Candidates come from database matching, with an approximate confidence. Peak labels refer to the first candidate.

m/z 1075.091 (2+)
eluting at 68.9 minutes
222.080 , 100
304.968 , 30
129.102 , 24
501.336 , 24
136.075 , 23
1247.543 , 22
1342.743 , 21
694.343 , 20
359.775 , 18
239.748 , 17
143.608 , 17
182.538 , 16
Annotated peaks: 129.10 is y(1)-18, 501.34 is y(5), 694.34 is b(6), 1342.74 is y(14)
Match: KVEHEALGSSLLTGPEGLLAK (confidence 0.60)
Neutral mass: 2148.167 Da

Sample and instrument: This sample is of Mus musculus origin. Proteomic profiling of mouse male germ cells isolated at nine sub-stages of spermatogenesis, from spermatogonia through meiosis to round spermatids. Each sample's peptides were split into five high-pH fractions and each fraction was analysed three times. The sample: material: male germ cells; fraction: fraction 3. Enzyme used for proteolysis: trypsin. Setup: Q Exactive HF, HCD.